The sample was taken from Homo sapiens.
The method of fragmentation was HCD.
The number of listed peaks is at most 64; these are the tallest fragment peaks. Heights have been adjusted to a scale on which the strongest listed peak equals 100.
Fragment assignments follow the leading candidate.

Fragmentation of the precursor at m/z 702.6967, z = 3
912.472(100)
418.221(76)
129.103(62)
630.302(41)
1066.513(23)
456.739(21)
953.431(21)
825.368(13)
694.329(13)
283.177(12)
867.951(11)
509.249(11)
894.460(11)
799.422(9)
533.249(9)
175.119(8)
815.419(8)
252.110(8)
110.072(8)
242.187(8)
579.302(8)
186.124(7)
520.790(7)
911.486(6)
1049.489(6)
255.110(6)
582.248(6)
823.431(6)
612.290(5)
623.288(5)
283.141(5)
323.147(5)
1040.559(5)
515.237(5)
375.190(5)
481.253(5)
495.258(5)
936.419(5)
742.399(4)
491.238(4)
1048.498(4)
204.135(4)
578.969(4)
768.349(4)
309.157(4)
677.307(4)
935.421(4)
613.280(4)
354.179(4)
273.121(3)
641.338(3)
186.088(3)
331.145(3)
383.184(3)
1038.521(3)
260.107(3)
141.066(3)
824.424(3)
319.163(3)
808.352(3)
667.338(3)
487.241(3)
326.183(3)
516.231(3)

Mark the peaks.
| m/z | ion |
|---|---|
| 110.072 | immonium H |
| 175.119 | y1 |
| 186.088 | b3 |
| 186.124 | GK internal |
| 242.187 | LK internal |
| 252.110 | HN internal |
| 255.110 | b4-18 |
| 260.107 | MQ internal |
| 273.121 | b4 |
| 283.177 | KPG internal |
| 323.147 | HNA internal |
| 331.145 | AMQ internal |
| 354.179 | b5-18 |
| 418.221 | y3 |
| 456.739 | y8^2 |
| 481.253 | a6 |
| 491.238 | b6-18 |
| 495.258 | PGKPN(+0.98) internal |
| 509.249 | b6 |
| 515.237 | y4-18 |
| 520.790 | y9^2 |
| 533.249 | y4 |
| 613.280 | y5-17 |
| 623.288 | b7 |
| 630.302 | y5 |
| 677.307 | b8-17 |
| 694.329 | b8 |
| 742.399 | y13^2 |
| 799.422 | y14^2 |
| 815.419 | y7 |
| 825.368 | b9 |
| 867.951 | y15^2 |
| 912.472 | y8 |
| 935.421 | b10-18 |
| 953.431 | b10 |
| 1038.521 | a11 |
| 1040.559 | y9 |
| 1048.498 | b11-18 |
| 1049.489 | b11-17 |
| 1066.513 | b11 |

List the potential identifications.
{"GGASVHNAMQLKPGKPN(+0.98)GWR": "very strong, 99%"}